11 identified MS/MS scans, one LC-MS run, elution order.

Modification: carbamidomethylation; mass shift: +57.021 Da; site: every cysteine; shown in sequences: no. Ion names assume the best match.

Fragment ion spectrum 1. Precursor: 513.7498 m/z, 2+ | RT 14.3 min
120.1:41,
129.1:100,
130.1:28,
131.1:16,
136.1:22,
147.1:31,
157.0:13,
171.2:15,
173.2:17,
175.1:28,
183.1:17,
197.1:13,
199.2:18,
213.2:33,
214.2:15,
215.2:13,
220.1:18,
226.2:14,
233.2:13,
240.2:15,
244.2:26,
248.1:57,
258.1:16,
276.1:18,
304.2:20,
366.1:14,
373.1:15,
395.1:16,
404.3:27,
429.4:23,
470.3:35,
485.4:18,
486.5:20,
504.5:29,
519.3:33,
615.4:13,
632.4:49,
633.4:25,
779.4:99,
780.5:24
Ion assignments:
- y1 +K, 147.1
- y2 +E, 276.1
- y3 +K, 404.3
- y4 +D, 519.3
- y5 +L, 632.4
- y6 +F, 779.4
- y7 2+ +C, 470.3
- b2 +SC, 248.1
- b3 +F, 395.1
- y1-H2O, 129.1
- y2-H2O, 258.1
- a2, 220.1
- imm(F), 120.1
- y5 13C, 633.4
- y6 13C, 780.5
Candidate: SCFLDKEK 99%
Chemical formula: C44H71N11O15S; Precursor mass error: -0.1 ppm; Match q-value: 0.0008; Protein match: Cytosol aminopeptidase (pepA, P57448); Stretches of unproven order: none

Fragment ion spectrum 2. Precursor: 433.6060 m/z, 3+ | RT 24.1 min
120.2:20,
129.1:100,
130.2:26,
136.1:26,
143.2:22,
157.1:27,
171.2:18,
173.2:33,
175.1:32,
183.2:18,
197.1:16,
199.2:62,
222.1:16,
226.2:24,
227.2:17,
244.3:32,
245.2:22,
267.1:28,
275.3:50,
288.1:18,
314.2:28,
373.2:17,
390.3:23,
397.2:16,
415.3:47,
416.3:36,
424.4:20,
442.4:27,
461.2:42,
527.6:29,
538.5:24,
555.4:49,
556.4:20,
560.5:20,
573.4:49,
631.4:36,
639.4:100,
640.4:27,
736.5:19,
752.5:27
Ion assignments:
- y2 +KK, 275.3
- y3 +D, 390.3
- y4 +A, 461.2
- y5 +V, 560.5
- y6 +A, 631.4
- b4, 442.4
- b5 +L, 555.4
- y1-H2O, 129.1
- y3-NH3 or y7 2+, 373.2
- b5 13C, 556.4
Candidate: KLEALLAVADKK 99%
Chemical formula: C59H107N15O17; Precursor mass error: -0.6 ppm; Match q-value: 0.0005; Protein match: ATP-dependent protease subunit HslV (hslV, P57115); Stretches of unproven order: K1-A4

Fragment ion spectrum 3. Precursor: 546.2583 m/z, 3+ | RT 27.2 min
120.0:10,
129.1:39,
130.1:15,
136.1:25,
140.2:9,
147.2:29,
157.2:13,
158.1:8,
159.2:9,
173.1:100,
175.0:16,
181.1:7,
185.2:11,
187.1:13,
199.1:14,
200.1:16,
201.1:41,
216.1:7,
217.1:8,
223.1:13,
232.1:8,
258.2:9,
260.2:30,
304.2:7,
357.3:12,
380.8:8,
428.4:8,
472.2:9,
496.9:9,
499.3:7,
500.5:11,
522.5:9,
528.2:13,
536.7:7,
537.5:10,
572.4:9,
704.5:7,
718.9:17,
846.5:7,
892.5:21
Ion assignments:
- y1 +K, 147.2
- y2 +L, 260.2
- y4 +FD, 522.5
- y13 2+, 718.9
- b2 +SL, 201.1
- y1-H2O, 129.1
- y3-H2O, 357.3
- a2, 173.1
- imm(F), 120.0
Candidate: SLESGASSCHVFDLK 90%
Chemical formula: C69H109N19O25S; Precursor mass error: -2.0 ppm; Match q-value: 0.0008; Protein match: Argininosuccinate synthase (argG, P57158); Stretches of unproven order: S1-L2, E3-V11, F12-D13

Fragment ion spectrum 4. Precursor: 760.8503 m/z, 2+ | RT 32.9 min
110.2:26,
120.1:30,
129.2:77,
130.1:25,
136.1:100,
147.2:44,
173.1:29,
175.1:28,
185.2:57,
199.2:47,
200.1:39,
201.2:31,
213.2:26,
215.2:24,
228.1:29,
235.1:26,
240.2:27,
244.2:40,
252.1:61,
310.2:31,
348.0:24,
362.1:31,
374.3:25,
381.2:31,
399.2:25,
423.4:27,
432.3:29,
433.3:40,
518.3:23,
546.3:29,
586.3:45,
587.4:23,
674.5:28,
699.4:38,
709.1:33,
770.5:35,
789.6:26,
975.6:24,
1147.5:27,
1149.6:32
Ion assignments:
- y1 +K, 147.2
- y3 +LN, 374.3
- y6 +GQD, 674.5
- y7 +D, 789.6
- y8 +W, 975.6
- b2 +HN, 252.1
- b3 +F, 399.2
- b4 +F, 546.3
- b9, 1147.5
- y1-H2O, 129.2
- b2-NH3, 235.1
- b3-H2O, 381.2
- a4, 518.3
- imm(F), 120.1
Candidate: HNFFWDGQDLNK 99%
Chemical formula: C70H93N19O20; Precursor mass error: +1.1 ppm; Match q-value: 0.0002; Protein match: Basal-body rod modification protein FlgD (flgD, P57421); Stretches of unproven order: H1-N2, G7-D9, L10-N11

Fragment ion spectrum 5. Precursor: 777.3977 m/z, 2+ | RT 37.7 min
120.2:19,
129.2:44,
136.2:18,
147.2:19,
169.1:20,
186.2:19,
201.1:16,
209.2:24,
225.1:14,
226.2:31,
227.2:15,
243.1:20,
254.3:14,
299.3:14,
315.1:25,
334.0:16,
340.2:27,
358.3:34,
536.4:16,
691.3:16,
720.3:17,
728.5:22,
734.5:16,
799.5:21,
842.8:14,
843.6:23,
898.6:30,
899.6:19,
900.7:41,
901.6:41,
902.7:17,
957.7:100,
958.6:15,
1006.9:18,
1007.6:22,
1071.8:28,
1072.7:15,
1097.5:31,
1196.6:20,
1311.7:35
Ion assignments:
- y1 +K, 147.2
- y4 +EFL, 536.4
- y9, 1097.5
- y10 +V, 1196.6
- y11 +D, 1311.7
- y12 2+ +K, 720.3
- b2 +NK, 243.1
- b3 +D, 358.3
- y1-H2O, 129.2
- b2-H2O, 225.1
- b2-NH3, 226.2
- b3-H2O, 340.2
- imm(F), 120.2
Candidate: NKDVSTEMIEFLK 99%
Chemical formula: C68H112N16O23S; Precursor mass error: +0.1 ppm; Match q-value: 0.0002; Protein match: Chaperone protein HtpG (htpG, P57555); Stretches of unproven order: S5-I9, E10-L12

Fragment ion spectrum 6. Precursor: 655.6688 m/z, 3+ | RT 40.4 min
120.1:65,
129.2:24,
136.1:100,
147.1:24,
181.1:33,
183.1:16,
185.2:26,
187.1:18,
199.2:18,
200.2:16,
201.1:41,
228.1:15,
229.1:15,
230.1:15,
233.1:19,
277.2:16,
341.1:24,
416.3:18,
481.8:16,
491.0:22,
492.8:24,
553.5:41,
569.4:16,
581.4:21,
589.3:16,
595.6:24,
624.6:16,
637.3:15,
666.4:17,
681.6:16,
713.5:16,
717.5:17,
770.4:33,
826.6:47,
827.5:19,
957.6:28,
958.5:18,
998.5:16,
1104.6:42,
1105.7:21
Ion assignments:
- y1 +K, 147.1
- y4 +GIV, 416.3
- y5 +H, 553.5
- y5 2+, 277.2
- y6 +A, 624.6
- y8 +TT, 826.6
- y9 +M, 957.6
- y10 +F, 1104.6
- y12 2+ +NI, 666.4
- y1-H2O, 129.2
- y2-H2O, 228.1
- y2-NH3, 229.1
- imm(F), 120.1
- imm(Y), 136.1
- y8 13C, 827.5
- y9 13C, 958.5
- y10 13C, 1105.7
Candidate: YQDNLNIFMTTAHGIVK 99%
Chemical formula: C88H137N23O26S; Precursor mass error: +1.0 ppm; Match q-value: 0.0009; Protein match: DNA gyrase subunit A (gyrA, P57277); Stretches of unproven order: Y1-L5, N6-I7, G14-V16

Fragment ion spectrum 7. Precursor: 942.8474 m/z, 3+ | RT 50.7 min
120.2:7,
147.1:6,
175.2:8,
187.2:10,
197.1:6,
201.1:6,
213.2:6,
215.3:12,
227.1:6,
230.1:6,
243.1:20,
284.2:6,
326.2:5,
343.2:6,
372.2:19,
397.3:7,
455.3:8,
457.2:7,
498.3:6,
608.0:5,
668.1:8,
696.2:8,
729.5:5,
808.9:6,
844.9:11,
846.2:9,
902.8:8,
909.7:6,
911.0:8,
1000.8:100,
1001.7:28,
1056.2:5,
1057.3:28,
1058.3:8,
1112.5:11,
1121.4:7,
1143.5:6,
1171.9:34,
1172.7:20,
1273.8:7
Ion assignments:
- y1 +R, 175.2
- y18 2+, 1000.8
- y19 2+ +I, 1057.3
- y21 2+ +TQ, 1171.9
- b2 +IE, 243.1
- b3 +E, 372.2
- a2, 215.3
- a4, 457.2
- y15 2+ or b16-H2O 2+, 844.9
- y20-H2O 2+ or y20-NH3 2+, 1112.5
- imm(F), 120.2
Candidate: IEEITQIPVDIISTGPDRSDIIFVR 90%
Chemical formula: C126H208N32O41; Precursor mass error: +1.0 ppm; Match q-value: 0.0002; Protein match: Adenylosuccinate synthetase (purA, P57629); Stretches of unproven order: I1-E2, T5-Q6, P8-V24

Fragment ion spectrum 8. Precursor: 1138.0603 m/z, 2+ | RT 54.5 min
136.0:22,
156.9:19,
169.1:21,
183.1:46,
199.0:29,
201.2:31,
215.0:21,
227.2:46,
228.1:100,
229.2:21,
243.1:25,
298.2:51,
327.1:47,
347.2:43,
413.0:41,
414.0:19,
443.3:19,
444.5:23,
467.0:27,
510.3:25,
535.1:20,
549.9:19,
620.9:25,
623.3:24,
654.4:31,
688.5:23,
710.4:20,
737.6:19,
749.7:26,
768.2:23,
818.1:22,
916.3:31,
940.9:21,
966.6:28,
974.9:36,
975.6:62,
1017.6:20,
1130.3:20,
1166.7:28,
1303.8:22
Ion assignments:
- y3 +AEK, 347.2
- y4 +Y, 510.3
- y5 +I, 623.3
- y9, 1166.7
- y16 2+, 974.9
- b2 +LN, 228.1
- b3 +V, 327.1
- imm(Y), 136.0
Candidate: LNVPEADLQEWEEVIYAEK 90%
Chemical formula: C103H155N23O35; Precursor mass error: +0.2 ppm; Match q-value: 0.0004; Protein match: CTP synthase (pyrG, P57491); Stretches of unproven order: L1-N2, P4-E10, W11-V14, A17-K19

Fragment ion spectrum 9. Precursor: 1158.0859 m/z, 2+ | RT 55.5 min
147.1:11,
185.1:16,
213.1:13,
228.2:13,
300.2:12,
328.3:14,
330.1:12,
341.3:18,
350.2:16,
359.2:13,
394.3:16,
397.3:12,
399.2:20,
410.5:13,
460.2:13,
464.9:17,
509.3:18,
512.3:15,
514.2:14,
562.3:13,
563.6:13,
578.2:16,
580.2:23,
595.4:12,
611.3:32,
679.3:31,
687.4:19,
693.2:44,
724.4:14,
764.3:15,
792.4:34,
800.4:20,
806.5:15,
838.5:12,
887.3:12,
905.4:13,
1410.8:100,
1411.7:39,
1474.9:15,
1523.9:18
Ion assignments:
- y1 +K, 147.1
- y3 +PD, 359.2
- y4 +T, 460.2
- y6 +NL, 687.4
- y7 +I, 800.4
- y13, 1410.8
- y14 +I, 1523.9
- b3 +VDD, 330.1
- b6 +YDA, 679.3
- b7 +L, 792.4
- b8 +I, 905.4
- y3-H2O, 341.3
- a5, 580.2
- y13 13C, 1411.7
Candidate: VDDYDALIPDADLVINLTPDK 90%
Chemical formula: C103H163N23O37; Precursor mass error: -0.3 ppm; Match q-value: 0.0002; Protein match: Ketol-acid reductoisomerase (NADP(+)) (ilvC, P57655); Stretches of unproven order: V1-D3, Y4-A6, P9-V14, N16-L17, P19-D20

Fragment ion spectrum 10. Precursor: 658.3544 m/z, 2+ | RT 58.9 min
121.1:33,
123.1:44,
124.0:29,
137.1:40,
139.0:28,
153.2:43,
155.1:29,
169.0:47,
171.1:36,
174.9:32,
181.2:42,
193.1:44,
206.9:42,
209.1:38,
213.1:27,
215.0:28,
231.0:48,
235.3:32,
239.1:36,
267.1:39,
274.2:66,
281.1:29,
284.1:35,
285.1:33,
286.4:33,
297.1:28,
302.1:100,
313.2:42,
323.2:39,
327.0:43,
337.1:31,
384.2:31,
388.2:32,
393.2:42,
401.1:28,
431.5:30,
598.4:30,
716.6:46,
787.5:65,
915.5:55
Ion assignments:
- y1 +R, 174.9
- y6, 716.6
- y7 +A, 787.5
- y8 +Q, 915.5
- b2 +DW, 302.1
- b3 +V, 401.1
- b2-H2O, 284.1
- a2, 274.2
Candidate: DWVQAIESVIR 99%
Chemical formula: C59H94N16O18; Precursor mass error: +0.8 ppm; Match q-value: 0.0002; Protein match: Pyruvate dehydrogenase E1 component (aceE, P57301); Stretches of unproven order: D1-W2, I6-I10

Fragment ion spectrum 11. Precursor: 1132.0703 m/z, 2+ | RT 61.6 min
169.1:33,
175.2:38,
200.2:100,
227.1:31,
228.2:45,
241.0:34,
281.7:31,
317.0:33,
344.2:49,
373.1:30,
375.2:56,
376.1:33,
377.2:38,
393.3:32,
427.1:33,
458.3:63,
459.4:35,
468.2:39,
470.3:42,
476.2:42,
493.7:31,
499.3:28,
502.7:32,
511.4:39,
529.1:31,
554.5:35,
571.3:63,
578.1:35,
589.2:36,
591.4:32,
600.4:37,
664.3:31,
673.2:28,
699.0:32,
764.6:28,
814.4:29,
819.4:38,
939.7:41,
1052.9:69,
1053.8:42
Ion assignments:
- y7, 819.4
- b2 +NI, 228.2
- y14-H2O 2+, 764.6
- a2, 200.2
- y3 or b3, 375.2
- y4 or b4, 476.2
- b5-H2O or y5-H2O, 571.3
- y5 or b5, 589.2
Candidate: NIFTIEELADQGIDDLTDIK 90%
Chemical formula: C99H159N23O37; Precursor mass error: -0.3 ppm; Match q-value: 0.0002; Protein match: Transcription termination/antitermination protein NusA (nusA, P57459); Stretches of unproven order: N1-I2, F3-I13, D14-K20

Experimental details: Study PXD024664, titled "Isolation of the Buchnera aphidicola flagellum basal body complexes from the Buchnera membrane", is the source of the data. Taxon: Buchnera aphidicola str. APS (Acyrthosiphon pisum). Sample details: strain: APS (symbiont of Acyrthosiphon pisum); material: Buchnera cells isolated from pea aphids; host: Acyrthosiphon pisum line LSR1, 4th instar. Enzyme used for proteolysis: trypsin. The mass spectrometer was Orbitrap Fusion. Fragment masses are of low resolution, good to about 0.5 m/z.